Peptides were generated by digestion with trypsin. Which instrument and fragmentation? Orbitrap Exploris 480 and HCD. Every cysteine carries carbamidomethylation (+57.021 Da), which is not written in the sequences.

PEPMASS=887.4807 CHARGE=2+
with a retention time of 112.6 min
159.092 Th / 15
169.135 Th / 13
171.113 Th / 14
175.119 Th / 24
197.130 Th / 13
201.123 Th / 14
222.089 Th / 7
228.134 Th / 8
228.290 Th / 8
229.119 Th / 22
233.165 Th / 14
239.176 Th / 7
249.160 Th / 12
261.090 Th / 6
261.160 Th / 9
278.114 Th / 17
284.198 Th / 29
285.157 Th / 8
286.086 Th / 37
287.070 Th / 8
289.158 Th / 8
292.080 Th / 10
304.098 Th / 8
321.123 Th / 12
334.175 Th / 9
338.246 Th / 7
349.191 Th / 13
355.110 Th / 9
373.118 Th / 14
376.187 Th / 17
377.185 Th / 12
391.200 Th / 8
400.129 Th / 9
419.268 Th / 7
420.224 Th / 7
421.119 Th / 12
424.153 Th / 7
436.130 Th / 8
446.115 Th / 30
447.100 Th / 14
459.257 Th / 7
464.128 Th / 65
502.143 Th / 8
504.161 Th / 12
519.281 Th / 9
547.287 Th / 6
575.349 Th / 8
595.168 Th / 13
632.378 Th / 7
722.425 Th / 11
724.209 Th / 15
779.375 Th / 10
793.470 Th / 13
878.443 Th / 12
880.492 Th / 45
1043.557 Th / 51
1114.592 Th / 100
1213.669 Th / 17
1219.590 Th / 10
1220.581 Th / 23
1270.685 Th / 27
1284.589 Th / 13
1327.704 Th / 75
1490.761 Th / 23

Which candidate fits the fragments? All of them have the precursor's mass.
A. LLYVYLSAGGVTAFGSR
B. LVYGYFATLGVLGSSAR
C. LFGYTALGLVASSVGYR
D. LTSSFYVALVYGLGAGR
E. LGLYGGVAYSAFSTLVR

E - LGLYGGVAYSAFSTLVR. For the b and y ions, the match counts are 1 for A, 2 for B, 2 for C, 1 for D and 12 for E.

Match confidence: 99%
Fragment annotation: b(2) = 171.113, y(1) = 175.119, GVA internal = 228.134, YGG internal = 278.114, b(3) = 284.198, GGVA internal = 285.157, GLY internal = 334.175, YGGV internal = 377.185, GLYG internal = 391.200, y(5) = 575.349, y(6) = 722.425, y(8) = 880.492, y(9) = 1043.557, y(10) = 1114.592, y(11) = 1213.669, y(12) = 1270.685, y(13) = 1327.704, y(14) = 1490.761